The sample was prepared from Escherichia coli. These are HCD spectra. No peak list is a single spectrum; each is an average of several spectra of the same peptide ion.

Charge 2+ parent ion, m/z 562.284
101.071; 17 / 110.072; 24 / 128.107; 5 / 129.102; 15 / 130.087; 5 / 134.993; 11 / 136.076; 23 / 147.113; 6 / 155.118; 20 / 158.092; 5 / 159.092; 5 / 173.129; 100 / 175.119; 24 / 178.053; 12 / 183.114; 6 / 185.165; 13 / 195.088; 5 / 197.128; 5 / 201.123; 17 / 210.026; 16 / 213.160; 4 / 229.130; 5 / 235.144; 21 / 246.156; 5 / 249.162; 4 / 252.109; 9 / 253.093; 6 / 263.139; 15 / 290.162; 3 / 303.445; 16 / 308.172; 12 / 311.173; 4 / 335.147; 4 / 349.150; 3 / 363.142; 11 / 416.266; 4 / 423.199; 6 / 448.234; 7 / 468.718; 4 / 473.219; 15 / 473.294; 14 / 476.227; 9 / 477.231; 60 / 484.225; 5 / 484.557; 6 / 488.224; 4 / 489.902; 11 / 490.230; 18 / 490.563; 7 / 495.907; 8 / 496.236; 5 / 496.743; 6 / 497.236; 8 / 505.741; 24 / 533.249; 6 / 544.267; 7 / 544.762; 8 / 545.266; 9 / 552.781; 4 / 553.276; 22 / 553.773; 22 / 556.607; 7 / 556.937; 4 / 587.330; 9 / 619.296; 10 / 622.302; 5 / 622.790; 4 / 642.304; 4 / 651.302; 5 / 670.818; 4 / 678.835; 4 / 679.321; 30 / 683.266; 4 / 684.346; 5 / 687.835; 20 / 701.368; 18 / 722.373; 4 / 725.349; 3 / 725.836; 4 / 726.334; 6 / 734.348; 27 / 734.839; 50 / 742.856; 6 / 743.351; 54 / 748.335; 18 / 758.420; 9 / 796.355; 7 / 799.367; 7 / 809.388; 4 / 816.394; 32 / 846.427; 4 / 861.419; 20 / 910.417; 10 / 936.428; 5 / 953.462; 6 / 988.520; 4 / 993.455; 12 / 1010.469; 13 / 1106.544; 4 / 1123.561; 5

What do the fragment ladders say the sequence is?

Precursor neutral mass is 1122.553 Da (m/z 562.284, charge state 2+).

Starting from water plus a proton (19.018), the y series reads from the C-terminus:
y1 175.119: +156.101 = R
y2 246.156: +71.037 = A
y4 416.266: +170.110 = possibly A + V, or G + L/I
y5 473.294: +57.028 = G
y6 587.330: +114.036 = N
y7 701.368: +114.038 = N
y8 816.394: +115.026 = D
y9 953.462: +137.068 = H
y10 1010.469: +57.007 = G
MH+ - last y ion: 113.09 = L/I

For the b series, read from the N-terminus and start from a proton (1.007):
b ion 308.172: +307.165 = a gap of unknown composition
b ion 423.199: +115.027 = D

What the steps support is LGHDNNG<170.110>AR; they leave the rest open. Read L as L or I.

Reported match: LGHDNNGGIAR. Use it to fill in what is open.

170.110: GI, 170.106 by calculation
The whole peptide comes to 1122.553 Da, against 1122.553 measured.

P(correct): 0.99
Ion assignments: 110.072 H immonium; 158.092 y1-17; 175.119 y1; 229.130 y2-17; 246.156 y2; 290.162 b3-18; 308.172 b3; 416.266 y4; 423.199 b4; 468.718 y9-17^2; 473.294 y5; 477.231 y9^2; 496.743 y10-18^2; 497.236 y10-17^2; 505.741 y10^2; 553.276 prec-18^2; 553.773 prec-17^2; 587.330 y6; 684.346 y7-17; 701.368 y7; 799.367 y8-17; 816.394 y8; 936.428 y9-17; 953.462 y9; 993.455 y10-17; 1010.469 y10; 1123.561 prec